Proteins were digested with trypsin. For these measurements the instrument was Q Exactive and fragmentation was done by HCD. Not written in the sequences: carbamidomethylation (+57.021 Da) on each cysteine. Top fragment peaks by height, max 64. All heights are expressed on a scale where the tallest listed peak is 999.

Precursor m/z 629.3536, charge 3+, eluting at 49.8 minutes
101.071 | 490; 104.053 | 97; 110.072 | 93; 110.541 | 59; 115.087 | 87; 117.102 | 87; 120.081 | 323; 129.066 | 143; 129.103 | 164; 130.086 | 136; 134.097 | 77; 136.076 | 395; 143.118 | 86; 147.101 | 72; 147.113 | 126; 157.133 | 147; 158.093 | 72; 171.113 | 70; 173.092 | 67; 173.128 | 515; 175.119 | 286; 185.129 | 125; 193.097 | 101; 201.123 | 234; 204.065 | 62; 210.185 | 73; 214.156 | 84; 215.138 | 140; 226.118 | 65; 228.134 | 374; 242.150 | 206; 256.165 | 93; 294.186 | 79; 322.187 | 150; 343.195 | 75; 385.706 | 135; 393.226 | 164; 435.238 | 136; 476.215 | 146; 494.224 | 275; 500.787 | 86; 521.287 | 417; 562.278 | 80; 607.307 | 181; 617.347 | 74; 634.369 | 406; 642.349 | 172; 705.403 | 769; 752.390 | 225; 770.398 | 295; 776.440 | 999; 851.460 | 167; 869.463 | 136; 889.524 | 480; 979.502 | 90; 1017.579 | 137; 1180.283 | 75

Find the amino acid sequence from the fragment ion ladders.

The neutral mass calculated from the precursor m/z 629.3536 and charge 3+ is 1885.039 Da.

Series: y; read from: C-terminus; start: water plus a proton (19.018):
y1 175.119: +156.101 = R
y2 322.187: +147.068 = F
y3 393.226: +71.039 = A
y4 521.287: +128.061 = Q
y5 634.369: +113.082 = L/I
y6 705.403: +71.034 = A
y7 776.440: +71.037 = A
y8 889.524: +113.084 = L/I
y9 1017.579: +128.055 = Q
From the last y ion up to MH+: 868.47 = an unread stretch

b series, N-terminal end first, starting from the mass of a proton (1.007):
b2 226.118: +225.111 = a gap consistent with P + Q
b 642.349: +416.231 = an unread stretch
b 770.398: +128.049 = Q
b 869.463: +99.065 = V

That gives <225.111><416.231>QVQLAALQAFR; these steps do not settle the rest. Mass does not tell L from I, so L stands for either.

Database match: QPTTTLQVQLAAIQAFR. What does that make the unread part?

The gap of 225.111 is QP, calculated 225.111.
The gap of 416.231 is TTTL, calculated 416.227.
Total: 1885.042 Da calculated, 1885.039 Da from the precursor.

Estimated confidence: high
What each peak is:
- a1, 101.071
- immonium F, 120.081
- int(LA-CO), 157.133
- y1-NH3, 158.093
- y1, 175.119
- int(LA), 185.129
- int(LQ-CO), 214.156
- int(TL), 215.138
- b2, 226.118
- int(QV), 228.134
- int(LQ), 242.150
- int(LAA), 256.165
- y2, 322.187
- int(TLQ), 343.195
- y3, 393.226
- y9-NH3 2+, 500.787
- y4, 521.287
- y5-NH3, 617.347
- y5, 634.369
- b6, 642.349
- y6, 705.403
- b7-H2O, 752.390
- b7, 770.398
- y7, 776.440
- b8-H2O, 851.460
- b8, 869.463
- y8, 889.524
- b9-H2O, 979.502
- y9, 1017.579